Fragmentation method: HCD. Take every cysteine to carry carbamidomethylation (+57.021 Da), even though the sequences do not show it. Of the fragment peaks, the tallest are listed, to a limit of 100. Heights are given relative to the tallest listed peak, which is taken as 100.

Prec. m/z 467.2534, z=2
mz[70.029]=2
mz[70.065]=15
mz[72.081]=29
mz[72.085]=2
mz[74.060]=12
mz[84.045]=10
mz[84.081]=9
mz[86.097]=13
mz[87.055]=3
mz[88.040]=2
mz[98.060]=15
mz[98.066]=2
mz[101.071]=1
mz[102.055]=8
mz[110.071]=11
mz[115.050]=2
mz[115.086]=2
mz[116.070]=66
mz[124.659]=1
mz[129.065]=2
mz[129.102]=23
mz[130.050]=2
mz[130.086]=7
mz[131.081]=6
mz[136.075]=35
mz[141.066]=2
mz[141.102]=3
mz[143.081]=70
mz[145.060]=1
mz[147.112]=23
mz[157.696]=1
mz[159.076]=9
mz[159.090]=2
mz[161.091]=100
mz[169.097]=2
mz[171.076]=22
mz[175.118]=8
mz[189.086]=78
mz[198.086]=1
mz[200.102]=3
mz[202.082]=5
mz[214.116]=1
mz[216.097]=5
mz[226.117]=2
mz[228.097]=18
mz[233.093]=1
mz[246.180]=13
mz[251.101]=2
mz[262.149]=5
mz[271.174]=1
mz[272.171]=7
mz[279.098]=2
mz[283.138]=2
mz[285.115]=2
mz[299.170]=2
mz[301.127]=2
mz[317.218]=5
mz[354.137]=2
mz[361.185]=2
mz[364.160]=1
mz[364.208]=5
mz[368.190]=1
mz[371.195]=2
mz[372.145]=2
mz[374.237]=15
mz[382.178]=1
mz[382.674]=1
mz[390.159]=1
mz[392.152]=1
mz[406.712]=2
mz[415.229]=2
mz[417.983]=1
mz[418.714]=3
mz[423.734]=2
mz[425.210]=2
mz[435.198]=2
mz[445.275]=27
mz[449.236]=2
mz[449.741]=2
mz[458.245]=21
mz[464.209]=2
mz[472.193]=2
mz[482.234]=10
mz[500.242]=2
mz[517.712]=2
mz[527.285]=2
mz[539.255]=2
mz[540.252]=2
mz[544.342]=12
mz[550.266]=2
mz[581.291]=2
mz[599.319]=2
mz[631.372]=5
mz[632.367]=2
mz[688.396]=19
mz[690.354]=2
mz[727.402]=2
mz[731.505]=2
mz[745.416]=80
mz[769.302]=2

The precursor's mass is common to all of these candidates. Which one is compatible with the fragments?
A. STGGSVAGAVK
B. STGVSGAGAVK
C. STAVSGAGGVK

Choose A, STGGSVAGAVK.

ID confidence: high, 99%
Fragment annotation: 72.081 is imm. V, 74.060 is imm. T, 84.081 is imm. K-NH3, 87.055 is internal GG-CO, 101.071 is internal AG-CO, 115.050 is internal GG, 129.065 is internal AG, 129.102 is y(1)-H2O, 130.086 is y(1)-NH3, 131.081 is internal TG-CO, 141.066 is internal TG-H2O, 145.060 is internal GS, 147.112 is y(1), 159.076 is internal TG, 161.091 is a(2), 171.076 is b(2)-H2O, 189.086 is b(2), 198.086 is internal TGG-H2O, 200.102 is internal AGA, 202.082 is internal GGS, 216.097 is internal TGG, 228.097 is b(3)-H2O, 246.180 is y(2), 285.115 is b(4)-H2O, 299.170 is internal VAGA, 317.218 is y(3), 364.208 is y(9)-H2O^2, 372.145 is b(5)-H2O, 374.237 is y(4), 390.159 is b(5), 423.734 is y(10)^2, 445.275 is y(5), 458.245 is parent-H2O^2, 544.342 is y(6), 631.372 is y(7), 688.396 is y(8), 727.402 is y(9)-H2O, 745.416 is y(9)